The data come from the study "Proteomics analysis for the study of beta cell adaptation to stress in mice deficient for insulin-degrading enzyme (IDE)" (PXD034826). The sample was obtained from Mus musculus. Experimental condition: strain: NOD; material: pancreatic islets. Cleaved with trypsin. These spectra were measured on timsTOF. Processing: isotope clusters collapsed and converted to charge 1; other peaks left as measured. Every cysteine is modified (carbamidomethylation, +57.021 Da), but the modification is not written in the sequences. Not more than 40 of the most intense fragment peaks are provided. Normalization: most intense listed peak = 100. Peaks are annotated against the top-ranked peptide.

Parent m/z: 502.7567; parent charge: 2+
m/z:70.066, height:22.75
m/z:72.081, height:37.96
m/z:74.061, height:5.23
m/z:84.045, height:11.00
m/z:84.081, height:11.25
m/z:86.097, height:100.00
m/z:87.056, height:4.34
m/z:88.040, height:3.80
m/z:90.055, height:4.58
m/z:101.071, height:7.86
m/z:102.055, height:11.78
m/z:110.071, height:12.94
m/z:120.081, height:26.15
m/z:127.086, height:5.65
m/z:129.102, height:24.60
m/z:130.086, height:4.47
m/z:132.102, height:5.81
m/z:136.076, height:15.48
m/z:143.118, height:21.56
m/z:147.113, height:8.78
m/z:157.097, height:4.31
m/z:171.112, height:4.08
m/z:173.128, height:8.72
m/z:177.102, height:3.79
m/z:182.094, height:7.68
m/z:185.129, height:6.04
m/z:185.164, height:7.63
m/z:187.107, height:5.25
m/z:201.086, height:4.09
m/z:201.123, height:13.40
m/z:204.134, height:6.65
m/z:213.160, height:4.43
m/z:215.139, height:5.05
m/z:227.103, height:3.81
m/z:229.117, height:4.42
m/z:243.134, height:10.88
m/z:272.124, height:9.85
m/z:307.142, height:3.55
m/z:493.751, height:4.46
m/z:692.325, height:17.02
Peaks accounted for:
P immonium 70.066
E-H2O immonium 84.045
K-NH3 immonium 84.081
L/I immonium 86.097
D immonium 88.040
a1 101.071
E immonium 102.055
F immonium 120.081
y1-H2O 129.102
y1-NH3 130.086
y1 147.113
b2-H2O 182.094
int AL 185.129
y2-NH3 187.107
y2 204.134
int PE 227.103
p-H2O++ 493.751
y6 692.325
Proposed peptide: QALPEFDGK (confidence 60%) or none of these (confidence 40%)
Precursor neutral mass: 1003.499 Da